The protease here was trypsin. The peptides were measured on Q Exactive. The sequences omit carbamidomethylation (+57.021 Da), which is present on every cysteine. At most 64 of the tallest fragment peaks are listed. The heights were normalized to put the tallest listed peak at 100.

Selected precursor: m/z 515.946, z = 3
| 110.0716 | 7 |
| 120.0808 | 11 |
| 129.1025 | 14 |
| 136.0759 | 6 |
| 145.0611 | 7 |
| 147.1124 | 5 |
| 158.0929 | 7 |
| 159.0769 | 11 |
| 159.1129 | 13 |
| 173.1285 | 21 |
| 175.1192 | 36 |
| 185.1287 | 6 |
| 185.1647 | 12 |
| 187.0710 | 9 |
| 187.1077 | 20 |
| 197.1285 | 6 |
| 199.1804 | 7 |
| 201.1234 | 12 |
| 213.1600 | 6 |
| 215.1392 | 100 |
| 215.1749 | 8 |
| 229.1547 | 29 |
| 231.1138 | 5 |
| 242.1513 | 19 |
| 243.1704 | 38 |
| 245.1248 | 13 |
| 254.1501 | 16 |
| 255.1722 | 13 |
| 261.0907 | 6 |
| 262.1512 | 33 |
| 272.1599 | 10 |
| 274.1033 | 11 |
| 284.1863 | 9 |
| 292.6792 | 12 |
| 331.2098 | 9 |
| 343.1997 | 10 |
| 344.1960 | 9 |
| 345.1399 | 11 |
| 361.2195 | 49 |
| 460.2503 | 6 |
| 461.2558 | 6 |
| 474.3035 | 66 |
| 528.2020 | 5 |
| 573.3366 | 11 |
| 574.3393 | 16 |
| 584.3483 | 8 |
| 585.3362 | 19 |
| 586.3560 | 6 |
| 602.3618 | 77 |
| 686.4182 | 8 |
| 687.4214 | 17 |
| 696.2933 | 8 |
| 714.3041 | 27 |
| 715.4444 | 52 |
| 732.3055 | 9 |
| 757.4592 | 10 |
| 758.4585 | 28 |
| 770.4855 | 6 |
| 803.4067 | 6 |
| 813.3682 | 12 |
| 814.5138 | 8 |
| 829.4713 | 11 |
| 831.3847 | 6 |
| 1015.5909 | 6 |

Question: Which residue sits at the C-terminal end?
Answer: R, that is, arginine.

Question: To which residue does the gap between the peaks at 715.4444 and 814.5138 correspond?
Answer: The residue matching the gap of 99.0694 is valine (V), residue mass 99.0684.

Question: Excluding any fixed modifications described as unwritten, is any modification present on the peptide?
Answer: No modification to report.

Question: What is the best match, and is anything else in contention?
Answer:
1. VSGEASGGSVLQLVSR, 99%

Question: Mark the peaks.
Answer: y5 = 602.3618 | y4 = 474.3035 | y6 = 715.4444 | y3 = 361.2195 | y1 = 175.1192 | y2 = 262.1512 | b9-H2O = 714.3041 | b2 = 187.1077 | int. LQ = 242.1513 | y5-NH3 = 585.3362 | a2 = 159.1129 | y2-NH3 = 245.1248 | y5-H2O 2+ = 292.6792 | int. VL-CO = 185.1647 | b10-H2O = 813.3682 | int. SGE = 274.1033 | int. AS = 159.0769 | int. SGEA = 345.1399 | y3-NH3 = 344.1960 | int. GE = 187.0710 | y7 = 814.5138 | y5-H2O = 584.3483 | int. SG = 145.0611 | y1-NH3 = 158.0929 | y10 = 1015.5909 | b10 = 831.3847 | int. VL = 213.1600

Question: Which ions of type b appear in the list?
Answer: b2 and b10.

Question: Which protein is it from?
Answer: Lipoprotein (MXAN_0022, Q1DGB8), residues 222 to 237.

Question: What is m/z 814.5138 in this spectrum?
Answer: The m/z 814.5138 peak is y7, meaning the last 7 residues (VLQLVSR), charge 1+.